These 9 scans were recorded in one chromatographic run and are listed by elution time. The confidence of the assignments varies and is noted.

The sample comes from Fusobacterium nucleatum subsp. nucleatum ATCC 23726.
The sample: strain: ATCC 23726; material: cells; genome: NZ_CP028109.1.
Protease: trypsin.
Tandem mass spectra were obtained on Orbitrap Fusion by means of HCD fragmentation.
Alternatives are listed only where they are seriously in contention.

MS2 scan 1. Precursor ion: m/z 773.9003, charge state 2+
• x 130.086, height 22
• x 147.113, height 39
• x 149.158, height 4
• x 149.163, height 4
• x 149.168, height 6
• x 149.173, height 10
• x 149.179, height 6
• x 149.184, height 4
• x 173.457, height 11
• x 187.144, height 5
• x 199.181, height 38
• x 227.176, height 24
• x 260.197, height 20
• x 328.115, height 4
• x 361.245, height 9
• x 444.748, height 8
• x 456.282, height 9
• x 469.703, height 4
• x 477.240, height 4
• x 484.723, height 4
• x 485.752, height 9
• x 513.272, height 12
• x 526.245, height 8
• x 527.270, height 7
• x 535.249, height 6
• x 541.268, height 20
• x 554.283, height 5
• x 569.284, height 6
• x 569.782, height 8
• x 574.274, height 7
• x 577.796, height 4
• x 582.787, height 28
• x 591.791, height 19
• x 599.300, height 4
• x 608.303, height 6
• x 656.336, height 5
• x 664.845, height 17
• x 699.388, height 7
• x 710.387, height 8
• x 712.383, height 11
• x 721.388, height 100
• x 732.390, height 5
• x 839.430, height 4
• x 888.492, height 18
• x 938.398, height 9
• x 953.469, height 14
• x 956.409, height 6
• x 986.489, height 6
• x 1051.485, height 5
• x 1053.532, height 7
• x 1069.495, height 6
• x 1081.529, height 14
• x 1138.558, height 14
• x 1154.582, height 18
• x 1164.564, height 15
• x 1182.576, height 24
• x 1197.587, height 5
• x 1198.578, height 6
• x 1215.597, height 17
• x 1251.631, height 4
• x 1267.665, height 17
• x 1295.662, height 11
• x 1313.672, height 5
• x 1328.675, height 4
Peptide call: no peptide assigned

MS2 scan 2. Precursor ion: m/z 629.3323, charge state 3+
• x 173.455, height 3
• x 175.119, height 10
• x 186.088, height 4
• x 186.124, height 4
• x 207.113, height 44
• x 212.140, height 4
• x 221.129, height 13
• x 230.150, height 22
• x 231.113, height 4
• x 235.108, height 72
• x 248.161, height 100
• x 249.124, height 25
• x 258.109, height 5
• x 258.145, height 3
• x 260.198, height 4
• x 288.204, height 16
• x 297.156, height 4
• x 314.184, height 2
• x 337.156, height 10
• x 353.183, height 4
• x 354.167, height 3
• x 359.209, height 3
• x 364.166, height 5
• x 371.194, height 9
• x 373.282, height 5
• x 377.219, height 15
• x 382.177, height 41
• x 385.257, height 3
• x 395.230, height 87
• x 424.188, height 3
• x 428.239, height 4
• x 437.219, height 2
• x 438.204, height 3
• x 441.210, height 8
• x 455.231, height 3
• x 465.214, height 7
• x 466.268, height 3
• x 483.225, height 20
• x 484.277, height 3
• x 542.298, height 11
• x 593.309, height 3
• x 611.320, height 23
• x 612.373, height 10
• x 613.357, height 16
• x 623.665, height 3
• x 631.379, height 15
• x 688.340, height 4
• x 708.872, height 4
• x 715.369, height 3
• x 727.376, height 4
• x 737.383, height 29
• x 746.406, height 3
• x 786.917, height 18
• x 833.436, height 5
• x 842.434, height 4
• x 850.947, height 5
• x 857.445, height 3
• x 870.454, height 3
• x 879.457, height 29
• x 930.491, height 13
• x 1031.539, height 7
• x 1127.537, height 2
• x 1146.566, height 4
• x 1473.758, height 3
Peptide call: unassigned

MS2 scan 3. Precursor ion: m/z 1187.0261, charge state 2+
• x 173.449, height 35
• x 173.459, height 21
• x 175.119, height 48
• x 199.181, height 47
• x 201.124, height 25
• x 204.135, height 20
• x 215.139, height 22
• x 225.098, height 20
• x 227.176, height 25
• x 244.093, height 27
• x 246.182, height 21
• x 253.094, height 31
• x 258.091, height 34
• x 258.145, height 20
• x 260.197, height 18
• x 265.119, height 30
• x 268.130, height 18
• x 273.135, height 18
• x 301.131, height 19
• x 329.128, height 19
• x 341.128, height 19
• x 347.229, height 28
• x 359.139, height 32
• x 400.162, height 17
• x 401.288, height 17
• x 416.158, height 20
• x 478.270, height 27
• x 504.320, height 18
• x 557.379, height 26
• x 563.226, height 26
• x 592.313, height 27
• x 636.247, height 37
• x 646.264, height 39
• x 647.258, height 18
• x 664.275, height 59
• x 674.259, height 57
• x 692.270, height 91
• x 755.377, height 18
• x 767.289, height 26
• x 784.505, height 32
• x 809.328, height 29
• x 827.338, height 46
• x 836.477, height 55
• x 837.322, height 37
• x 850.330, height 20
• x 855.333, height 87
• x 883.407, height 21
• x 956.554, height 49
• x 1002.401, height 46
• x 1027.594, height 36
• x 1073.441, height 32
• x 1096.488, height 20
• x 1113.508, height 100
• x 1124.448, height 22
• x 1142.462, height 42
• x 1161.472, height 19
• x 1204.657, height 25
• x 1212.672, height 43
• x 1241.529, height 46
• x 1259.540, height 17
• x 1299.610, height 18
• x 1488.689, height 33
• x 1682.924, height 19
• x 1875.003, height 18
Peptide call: no reliable match

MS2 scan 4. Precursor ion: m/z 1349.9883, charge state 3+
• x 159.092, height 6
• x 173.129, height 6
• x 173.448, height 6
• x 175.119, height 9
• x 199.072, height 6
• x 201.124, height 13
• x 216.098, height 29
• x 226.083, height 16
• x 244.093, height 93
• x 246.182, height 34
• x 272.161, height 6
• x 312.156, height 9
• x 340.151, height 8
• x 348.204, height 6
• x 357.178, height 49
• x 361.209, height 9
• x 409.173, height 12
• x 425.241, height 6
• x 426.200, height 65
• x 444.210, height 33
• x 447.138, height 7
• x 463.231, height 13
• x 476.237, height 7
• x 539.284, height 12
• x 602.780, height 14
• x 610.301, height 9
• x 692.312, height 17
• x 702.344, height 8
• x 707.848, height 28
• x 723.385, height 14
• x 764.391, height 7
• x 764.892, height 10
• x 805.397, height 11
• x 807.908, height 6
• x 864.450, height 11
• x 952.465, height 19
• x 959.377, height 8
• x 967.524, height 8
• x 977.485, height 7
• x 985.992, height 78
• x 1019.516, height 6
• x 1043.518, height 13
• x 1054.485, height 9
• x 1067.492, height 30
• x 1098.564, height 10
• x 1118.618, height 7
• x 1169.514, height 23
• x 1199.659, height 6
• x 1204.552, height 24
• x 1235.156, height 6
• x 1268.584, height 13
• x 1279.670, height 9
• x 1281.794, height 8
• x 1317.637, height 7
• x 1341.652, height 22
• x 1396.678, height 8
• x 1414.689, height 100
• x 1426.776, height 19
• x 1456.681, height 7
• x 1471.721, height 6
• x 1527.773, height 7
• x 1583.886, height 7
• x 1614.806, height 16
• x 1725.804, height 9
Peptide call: none found

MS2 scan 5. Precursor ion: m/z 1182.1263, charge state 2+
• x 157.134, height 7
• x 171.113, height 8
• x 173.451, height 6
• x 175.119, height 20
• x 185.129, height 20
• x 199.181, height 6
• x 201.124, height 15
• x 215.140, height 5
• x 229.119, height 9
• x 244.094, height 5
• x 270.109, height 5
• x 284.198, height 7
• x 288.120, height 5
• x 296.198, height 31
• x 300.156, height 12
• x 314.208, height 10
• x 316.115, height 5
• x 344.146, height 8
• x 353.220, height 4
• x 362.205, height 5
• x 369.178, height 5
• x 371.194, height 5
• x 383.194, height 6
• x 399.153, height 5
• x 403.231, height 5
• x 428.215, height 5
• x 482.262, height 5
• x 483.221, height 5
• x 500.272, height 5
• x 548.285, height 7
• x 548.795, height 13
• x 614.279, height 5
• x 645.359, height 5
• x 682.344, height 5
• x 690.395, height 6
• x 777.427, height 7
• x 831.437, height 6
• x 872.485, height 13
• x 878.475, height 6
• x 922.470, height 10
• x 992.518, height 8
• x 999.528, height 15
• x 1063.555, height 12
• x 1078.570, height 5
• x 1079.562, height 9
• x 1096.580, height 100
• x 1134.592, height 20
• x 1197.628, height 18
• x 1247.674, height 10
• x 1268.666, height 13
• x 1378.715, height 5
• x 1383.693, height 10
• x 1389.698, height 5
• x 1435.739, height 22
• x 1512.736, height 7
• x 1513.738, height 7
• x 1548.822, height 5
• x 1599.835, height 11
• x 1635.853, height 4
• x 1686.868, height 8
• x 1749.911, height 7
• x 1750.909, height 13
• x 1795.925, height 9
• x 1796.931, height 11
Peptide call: TVLIAWMGIPDANYTNNKTIK, 70%
Peaks accounted for:
| m/z | ion |
|---|---|
| 201.12 | b2 |
| 296.20 | b3-H2O |
| 314.21 | b3 |
| 872.49 | b8 |
| 1078.57 | y9-NH3 |
| 1197.63 | b11 |
| 1268.67 | b12 |
| 1378.72 | y12 |
| 1548.82 | y14 |

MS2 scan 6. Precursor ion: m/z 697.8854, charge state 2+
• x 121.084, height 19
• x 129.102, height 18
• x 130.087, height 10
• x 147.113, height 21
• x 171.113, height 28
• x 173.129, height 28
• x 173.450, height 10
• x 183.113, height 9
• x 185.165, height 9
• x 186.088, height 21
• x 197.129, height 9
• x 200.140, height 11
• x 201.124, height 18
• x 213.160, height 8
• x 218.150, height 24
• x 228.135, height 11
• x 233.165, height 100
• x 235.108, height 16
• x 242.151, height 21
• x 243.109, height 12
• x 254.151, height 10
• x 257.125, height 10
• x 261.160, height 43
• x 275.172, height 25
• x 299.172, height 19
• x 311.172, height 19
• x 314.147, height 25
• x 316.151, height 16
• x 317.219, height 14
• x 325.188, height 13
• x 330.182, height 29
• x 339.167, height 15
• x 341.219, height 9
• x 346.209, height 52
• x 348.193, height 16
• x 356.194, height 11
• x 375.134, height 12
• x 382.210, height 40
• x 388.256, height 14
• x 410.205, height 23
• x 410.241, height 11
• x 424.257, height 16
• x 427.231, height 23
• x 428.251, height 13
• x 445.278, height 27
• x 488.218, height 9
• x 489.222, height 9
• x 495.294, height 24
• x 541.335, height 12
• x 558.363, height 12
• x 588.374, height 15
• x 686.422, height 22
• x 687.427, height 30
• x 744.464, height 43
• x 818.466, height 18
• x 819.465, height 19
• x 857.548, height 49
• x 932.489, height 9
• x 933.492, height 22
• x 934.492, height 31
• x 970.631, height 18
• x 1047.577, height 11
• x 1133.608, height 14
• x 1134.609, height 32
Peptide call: none found
Part of the spectrum fits: IFSLDMGALVAGAK, charge 2, m/z 696.88; its peaks: y1 147.11, y2 218.15, b2 261.16, y3 275.17, y4 346.21, b3 348.19, y5 445.28, y6 558.36, y8 686.42, y10 932.49

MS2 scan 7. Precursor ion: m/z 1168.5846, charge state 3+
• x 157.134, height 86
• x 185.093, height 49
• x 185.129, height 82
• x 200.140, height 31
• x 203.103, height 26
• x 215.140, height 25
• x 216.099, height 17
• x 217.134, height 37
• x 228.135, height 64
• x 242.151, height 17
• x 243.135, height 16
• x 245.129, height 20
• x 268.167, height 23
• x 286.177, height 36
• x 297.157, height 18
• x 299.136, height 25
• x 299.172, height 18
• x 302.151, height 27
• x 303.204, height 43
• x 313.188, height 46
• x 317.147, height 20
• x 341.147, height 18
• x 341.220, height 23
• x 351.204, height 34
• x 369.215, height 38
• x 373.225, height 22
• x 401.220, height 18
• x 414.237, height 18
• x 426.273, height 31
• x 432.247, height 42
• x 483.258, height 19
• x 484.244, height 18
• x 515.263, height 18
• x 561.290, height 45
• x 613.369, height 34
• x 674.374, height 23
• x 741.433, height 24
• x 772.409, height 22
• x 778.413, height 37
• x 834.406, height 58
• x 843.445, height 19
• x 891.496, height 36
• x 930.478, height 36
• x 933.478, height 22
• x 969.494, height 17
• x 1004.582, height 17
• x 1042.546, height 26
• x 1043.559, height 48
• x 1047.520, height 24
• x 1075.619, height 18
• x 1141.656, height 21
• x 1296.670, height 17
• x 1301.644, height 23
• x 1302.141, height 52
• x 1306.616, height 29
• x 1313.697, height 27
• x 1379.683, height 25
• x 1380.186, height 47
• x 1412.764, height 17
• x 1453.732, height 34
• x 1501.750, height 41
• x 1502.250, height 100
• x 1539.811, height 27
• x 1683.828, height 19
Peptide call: no peptide assigned
Part of the spectrum fits: AITTNPFGVNLMLLRPDVEDQMNVC[Carbamidomethyl]IEEGVK, charge 3, m/z 1168.25; its peaks: b2 185.13, b3 286.18, y3 303.20, y4 432.25, y5 561.29, y6 674.37, y7 834.41, y9 1047.52, y11 1306.62

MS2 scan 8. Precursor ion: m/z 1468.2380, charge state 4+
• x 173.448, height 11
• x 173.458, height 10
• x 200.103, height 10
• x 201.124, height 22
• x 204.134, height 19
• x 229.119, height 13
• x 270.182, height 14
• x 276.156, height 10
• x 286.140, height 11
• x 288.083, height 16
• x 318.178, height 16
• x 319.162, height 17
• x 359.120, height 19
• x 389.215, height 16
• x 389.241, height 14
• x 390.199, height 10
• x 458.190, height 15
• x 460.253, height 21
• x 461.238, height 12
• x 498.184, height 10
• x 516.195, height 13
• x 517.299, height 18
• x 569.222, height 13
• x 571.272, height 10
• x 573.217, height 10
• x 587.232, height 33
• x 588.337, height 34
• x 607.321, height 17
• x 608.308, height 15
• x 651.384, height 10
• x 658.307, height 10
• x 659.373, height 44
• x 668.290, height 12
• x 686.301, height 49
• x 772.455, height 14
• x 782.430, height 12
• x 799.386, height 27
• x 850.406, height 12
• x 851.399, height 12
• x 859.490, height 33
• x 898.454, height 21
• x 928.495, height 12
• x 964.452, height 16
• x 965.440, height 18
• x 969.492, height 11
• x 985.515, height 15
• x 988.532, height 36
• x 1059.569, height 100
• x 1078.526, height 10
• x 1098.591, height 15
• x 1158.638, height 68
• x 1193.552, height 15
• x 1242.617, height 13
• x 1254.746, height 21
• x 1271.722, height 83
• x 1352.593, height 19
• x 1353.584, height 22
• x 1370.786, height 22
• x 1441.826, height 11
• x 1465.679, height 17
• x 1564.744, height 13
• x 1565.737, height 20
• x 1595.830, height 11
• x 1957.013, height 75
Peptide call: unknown

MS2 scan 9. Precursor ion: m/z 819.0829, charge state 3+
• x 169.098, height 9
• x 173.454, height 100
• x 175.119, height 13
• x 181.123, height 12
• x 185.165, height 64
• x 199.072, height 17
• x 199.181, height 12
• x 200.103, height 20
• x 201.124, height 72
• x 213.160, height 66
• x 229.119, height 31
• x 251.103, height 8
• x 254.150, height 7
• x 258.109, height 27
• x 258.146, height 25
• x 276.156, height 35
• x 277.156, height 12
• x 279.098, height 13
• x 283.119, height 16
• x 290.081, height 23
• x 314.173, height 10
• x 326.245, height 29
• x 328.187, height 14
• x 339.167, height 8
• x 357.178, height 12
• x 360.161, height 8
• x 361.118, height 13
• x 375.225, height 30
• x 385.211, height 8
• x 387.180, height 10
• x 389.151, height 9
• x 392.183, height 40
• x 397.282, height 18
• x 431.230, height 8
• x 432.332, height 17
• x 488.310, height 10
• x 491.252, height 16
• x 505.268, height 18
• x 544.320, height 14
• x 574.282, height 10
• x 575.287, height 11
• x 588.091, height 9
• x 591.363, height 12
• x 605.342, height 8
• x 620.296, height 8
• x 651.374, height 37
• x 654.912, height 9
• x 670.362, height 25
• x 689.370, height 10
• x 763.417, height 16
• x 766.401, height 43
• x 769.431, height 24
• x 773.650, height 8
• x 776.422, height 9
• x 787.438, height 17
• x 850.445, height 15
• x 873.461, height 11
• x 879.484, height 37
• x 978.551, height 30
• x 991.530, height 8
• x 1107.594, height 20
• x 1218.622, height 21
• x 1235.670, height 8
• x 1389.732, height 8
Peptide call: not identified